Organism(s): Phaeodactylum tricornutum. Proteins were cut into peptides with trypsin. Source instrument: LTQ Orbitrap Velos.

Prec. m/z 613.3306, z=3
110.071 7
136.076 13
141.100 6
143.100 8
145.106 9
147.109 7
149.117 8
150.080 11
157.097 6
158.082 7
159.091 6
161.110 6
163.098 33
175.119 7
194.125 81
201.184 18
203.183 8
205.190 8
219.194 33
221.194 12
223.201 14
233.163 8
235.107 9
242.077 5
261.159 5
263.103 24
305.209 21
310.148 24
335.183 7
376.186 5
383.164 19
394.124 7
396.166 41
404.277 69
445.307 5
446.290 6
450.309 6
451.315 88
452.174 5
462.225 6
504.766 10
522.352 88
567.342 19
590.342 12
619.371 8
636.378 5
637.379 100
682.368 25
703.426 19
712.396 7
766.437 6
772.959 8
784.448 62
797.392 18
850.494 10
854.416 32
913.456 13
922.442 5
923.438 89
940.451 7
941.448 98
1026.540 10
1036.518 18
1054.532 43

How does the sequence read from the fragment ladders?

Precursor m/z = 613.3306, charge = 3+, neutral mass = 1836.970 Da.

y ions: C-terminus first, starting mass water plus a proton (19.018):
y1 451.315: +432.297 = K(+304.21)
y2 522.352: +71.037 = A
y3 637.379: +115.027 = D
y4 784.448: +147.069 = F
How far from the last y ion to MH+? 1053.53 = an unresolved gap

b series from the N-terminal end, starting value H+ (1.007):
b1 404.277: +403.270 = V with the terminal +304.21
b2 567.342: +163.065 = Y
b3 682.368: +115.026 = D
b4 797.392: +115.024 = a gap consistent with D
b5 854.416: +57.024 = G
b6 941.448: +87.032 = S
b7 1054.532: +113.084 = L/I

These singly charged ions give only part of the sequence: [+304.2054]-VYD<gap 115.024>GSLFDAK[+304.2054]. L stands for leucine or isoleucine, which have the same mass.

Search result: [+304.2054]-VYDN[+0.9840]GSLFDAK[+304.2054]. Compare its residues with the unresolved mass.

- N[+0.9840]: calculated 115.027, observed 115.024
Its calculated mass is 1836.972 Da, and the precursor gives 1836.970.

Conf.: very high, 99%
Annotated peaks:
mz,ion
451.315,y1
522.352,y2
637.379,y3
784.448,y4
404.277,b1
567.342,b2
682.368,b3
797.392,b4
854.416,b5
941.448,b6
1054.532,b7
619.371,y3-H2O
766.437,y4-H2O
923.438,b6-H2O
1036.518,b7-H2O
913.456,a6
1026.540,a7
233.163,int(LF-CO)
235.107,int(FD-CO)
261.159,int(LF)
263.103,int(FD)
376.186,int(LFD)
394.124,int(YDN[+0.9840])
136.076,Y immonium
305.209,cleaved tag